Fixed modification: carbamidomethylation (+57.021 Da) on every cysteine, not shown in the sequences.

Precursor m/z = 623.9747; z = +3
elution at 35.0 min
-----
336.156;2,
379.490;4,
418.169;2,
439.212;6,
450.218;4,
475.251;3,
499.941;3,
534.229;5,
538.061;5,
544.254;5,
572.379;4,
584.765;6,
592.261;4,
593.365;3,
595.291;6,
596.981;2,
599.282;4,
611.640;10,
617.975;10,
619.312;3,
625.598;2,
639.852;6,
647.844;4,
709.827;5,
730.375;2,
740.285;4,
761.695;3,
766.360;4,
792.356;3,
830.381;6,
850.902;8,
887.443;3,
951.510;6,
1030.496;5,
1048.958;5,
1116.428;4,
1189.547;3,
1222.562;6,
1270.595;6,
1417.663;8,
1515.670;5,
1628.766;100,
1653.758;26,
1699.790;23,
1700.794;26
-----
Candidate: GLAPNIDNFHLNNTSDK
Match probability: 90%
Molecular formula: C80H124N24O28
Theoretical neutral mass: 1868.9017 Da
Share of listed intensity explained: 51%
Bonds covered: 6 of 16
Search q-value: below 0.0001
Protein: Carbamoyltransferase (Fjoh_3910, A5FCZ2)
Organism: Flavobacterium johnsoniae
Observed mass: 1868.902 Da
Matched peaks: {"y4": 450.218, "y10^2": 595.291, "prec-H2O^3": 617.975, "y13^2": 766.360, "y10": 1189.547, "y12": 1417.663, "y14": 1628.766, "y15": 1699.790, "y15+i": 1700.794}

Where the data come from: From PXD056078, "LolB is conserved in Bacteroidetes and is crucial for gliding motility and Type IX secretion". This one is from Flavobacterium johnsoniae. Outer membrane fractions of Flavobacterium johnsoniae wild type and lolA1 or lolB1 deletion strains grown in rich CYE medium were compared by label-free proteomics. The aim was to see which outer membrane proteins and lipoproteins, especially gliding and Type IX secretion components, depend on LolA1 and LolB1. Digestion protease: trypsin. MS/MS acquired on timsTOF Pro.